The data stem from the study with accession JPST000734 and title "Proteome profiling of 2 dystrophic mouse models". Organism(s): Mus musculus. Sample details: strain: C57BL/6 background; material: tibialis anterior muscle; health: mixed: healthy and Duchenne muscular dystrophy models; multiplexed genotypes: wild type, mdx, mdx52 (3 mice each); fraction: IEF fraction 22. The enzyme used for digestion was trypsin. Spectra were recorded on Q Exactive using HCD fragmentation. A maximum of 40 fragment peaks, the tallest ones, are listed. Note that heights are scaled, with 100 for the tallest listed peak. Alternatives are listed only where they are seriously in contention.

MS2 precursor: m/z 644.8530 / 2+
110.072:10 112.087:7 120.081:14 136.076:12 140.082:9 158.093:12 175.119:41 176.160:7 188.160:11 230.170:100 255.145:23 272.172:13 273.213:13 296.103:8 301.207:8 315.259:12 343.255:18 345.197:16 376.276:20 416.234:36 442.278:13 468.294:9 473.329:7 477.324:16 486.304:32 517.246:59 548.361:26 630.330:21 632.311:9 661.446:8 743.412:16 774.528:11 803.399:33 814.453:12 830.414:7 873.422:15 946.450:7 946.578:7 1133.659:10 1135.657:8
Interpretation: [TMT6plex]-ISEEDLTPR
Confidence in the match: 99%
Mods: a TMT 6/10/11-plex tag on the N-terminus; Molecular formula: C52[13C]4H94N13[15N]O20; Monoisotopic mass: 1287.6873 Da; Share of listed intensity explained: 43%; Cleavages seen: 4 of 8; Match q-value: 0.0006; Neutral mass: 1287.691 Da
Identified fragments:
110.072 10 unassigned
112.087 7 imm R-17
120.081 14 unassigned
136.076 12 unassigned
140.082 9 unassigned
158.093 12 y1-17
175.119 41 y1
176.160 7 unassigned
188.160 11 unassigned
230.170 100 cleaved tag
255.145 23 y2-17
272.172 13 y2
273.213 13 unassigned
296.103 8 unassigned
301.207 8 unassigned
315.259 12 a1
343.255 18 b1
345.197 16 unassigned
376.276 20 unassigned
416.234 36 unassigned
442.278 13 unassigned
468.294 9 y4-18
473.329 7 unassigned
477.324 16 unassigned
486.304 32 y4
517.246 59 unassigned
548.361 26 unassigned
630.330 21 unassigned
632.311 9 unassigned
661.446 8 unassigned
743.412 16 unassigned
774.528 11 unassigned
803.399 33 b5
814.453 12 unassigned
830.414 7 unassigned
873.422 15 unassigned
946.450 7 y8
946.578 7 unassigned
1133.659 10 unassigned
1135.657 8 unassigned